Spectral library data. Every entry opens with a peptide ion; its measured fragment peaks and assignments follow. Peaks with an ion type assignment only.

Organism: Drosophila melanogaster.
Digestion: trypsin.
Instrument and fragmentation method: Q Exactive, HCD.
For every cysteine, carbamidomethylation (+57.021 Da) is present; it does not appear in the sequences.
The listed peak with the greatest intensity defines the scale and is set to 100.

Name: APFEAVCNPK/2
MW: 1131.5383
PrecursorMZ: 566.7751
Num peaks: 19
102.0552 17 immonium E
120.0812 82 immonium F
129.1023 100 y1-H2O
130.0858 22 y1-NH3
133.0431 12 immonium C(cam)
141.1025 73 a2
147.1126 62 y1
169.0970 44 b2
226.1549 16 y2-H2O
244.1664 66 y2
341.1816 22 y3-NH3
348.1552 15 FEA internal
358.2082 28 y3
374.1682 12 PFE internal
518.2371 29 y4
617.3072 15 y5
688.3481 44 y6
817.3828 42 y7
964.4493 25 y8
How sure: 0.99

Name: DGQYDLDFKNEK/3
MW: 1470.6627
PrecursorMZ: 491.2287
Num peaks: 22
101.0715 19 immonium Q
102.0555 4 immonium E
120.0810 17 immonium F
129.1024 52 y1-H2O
130.0865 16 y1-NH3
136.0758 100 immonium Y
145.0609 20 a2
147.1129 21 y1
155.0454 6 b2-H2O
173.0565 19 b2
333.1802 10 y5 2+
344.1453 7 DLD internal
372.1891 5 y3-H2O
373.1764 9 y3-NH3
390.1995 19 y3
447.2420 5 y7 2+
501.2708 4 y4-NH3
518.2940 13 y4
665.3664 14 y5
780.3919 18 y6
893.4660 5 y7
1008.4888 6 y8
How sure: 0.99

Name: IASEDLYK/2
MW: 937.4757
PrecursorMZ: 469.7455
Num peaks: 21
102.0559 7 immonium E
129.1025 84 y1-H2O
130.0867 34 y1-NH3
136.0760 92 immonium Y
147.1129 56 y1
157.1336 61 a2
185.1282 25 b2
292.1654 8 y2-H2O
310.1768 51 y2
332.1092 100 SED internal
340.1521 5 EDL-H2O internal
358.1620 7 EDL internal
403.1458 27 ASED internal
423.2607 15 y3
445.1952 17 SEDL internal
488.2329 24 a5
498.2148 8 b5-H2O
516.2294 7 b5
538.2867 13 y4
754.3646 21 y6
825.4092 26 y7
How sure: 0.99

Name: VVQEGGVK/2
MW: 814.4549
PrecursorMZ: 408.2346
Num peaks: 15
101.0713 12 immonium Q
129.1025 80 y1-H2O
130.0866 61 y1-NH3
147.1128 85 y1
171.1493 100 a2
199.1445 10 b2
244.0923 8 EGG internal
246.1820 8 y2
303.2038 11 y3
360.2236 38 y4
489.2652 19 y5
599.3165 15 y6-H2O
600.3019 37 y6-NH3
617.3309 23 y6
716.3939 13 y7
How sure: 0.99

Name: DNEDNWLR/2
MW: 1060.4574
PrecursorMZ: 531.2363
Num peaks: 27
102.0554 12 immonium E
112.0872 5 immonium R-NH3
157.1088 6 y1-H2O
158.0920 17 y1-NH3
159.0916 37 immonium W
175.1192 100 y1
202.0827 17 a2
212.0660 16 b2-H2O
213.0507 22 b2-NH3
230.0771 35 b2
271.1756 13 y2-NH3
273.1344 9 NW-CO internal
288.2033 43 y2
301.1273 6 NW internal
341.1081 6 b3-H2O
342.0922 12 b3-NH3
359.1186 8 b3
416.1591 5 DNW internal
457.2594 9 y3-NH3
474.2829 31 y3
571.3030 12 y4-NH3
588.3254 60 y4
686.3321 4 y5-NH3
703.3513 37 y5
814.3837 10 y6-H2O
815.3765 5 y6-NH3
832.3964 25 y6
How sure: 0.99

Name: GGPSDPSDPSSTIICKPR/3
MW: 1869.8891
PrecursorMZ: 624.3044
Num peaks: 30
133.0435 7 immonium C(cam)
175.1199 22 y1
184.1101 4 a3
212.1042 10 b3
254.1126 21 PSS-H2O internal
255.1447 9 y2-NH3
272.1250 5 PSS internal
272.1714 26 y2
281.1238 9 b4-H2O
282.1080 69 PSD-H2O internal
299.1346 8 b4
300.1188 100 PSD internal
357.1400 4 GPSD internal
373.1732 6 PSST internal
396.1548 11 b5-H2O
400.2676 15 y3
414.1625 6 b5
415.1491 10 DPSD internal
560.2979 55 y4
579.8222 4 y10 2+
599.2332 19 PSDPSD internal
673.3831 58 y5
786.4664 21 y6
887.5167 19 y7
974.5511 18 y8
1061.5736 17 y9
1062.5833 20 y9 M+1
1141.5962 5 y10-NH3
1158.6328 45 y10
1360.6824 4 y12
How sure: 0.99